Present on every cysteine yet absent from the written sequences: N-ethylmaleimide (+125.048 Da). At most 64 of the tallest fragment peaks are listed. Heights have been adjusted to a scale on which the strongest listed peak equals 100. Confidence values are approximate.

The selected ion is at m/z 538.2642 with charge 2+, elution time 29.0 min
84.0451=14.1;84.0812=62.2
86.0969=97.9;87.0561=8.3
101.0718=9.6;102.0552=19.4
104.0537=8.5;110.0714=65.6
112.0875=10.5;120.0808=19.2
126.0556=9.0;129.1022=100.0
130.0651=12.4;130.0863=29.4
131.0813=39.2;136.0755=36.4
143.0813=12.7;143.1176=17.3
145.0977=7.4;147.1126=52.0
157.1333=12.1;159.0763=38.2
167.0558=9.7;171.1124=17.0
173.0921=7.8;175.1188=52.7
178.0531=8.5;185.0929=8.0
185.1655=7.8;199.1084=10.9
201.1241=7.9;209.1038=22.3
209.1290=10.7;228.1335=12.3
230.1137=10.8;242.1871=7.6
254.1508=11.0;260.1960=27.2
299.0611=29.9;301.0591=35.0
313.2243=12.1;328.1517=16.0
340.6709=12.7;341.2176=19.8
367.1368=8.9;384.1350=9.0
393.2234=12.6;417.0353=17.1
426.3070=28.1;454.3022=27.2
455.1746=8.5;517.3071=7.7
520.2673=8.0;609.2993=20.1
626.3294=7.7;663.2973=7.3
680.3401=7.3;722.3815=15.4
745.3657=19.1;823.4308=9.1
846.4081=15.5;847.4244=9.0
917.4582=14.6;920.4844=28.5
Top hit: SAATCLQTR 99%
Mods: only the fixed ones; Theoretical neutral mass: 1074.5128 Da; Precursor error: +1.0 ppm; Intensity explained: 25%; Source protein: [Pyruvate dehydrogenase [acetyl-transferring]]-phosphatase 1, mitochondrial (Pdp1, O88483); Location: 128-136; Species: Rattus norvegicus; Neutral mass: 1074.514 Da
Peak annotations:
- y1, 175.1188
- y4, 517.3071
- y5, 745.3657
- y6, 846.4081
- y7, 917.4582
- b2, 159.0763
- b3, 230.1137
- a2, 131.0813
- Imm-Q-NH3, 84.0451
- Imm-L/I, 86.0969
- Imm-Q, 101.0718
- Imm-R-NH3, 112.0875

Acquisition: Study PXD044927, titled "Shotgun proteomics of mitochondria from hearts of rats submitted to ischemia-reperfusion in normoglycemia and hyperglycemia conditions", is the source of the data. Species: Rattus norvegicus. Study of how hyperglycemia affects heart sensitivity to ischemia-reperfusion. Isolated rat hearts were perfused ex vivo with normoglycemic or hyperglycemic Krebs-Henseleit buffer and submitted to ischemia-reperfusion, and cardiac mitochondria were analysed by label-free shotgun proteomics. Proteins were cut into peptides with trypsin. Instrument = Q Exactive HF.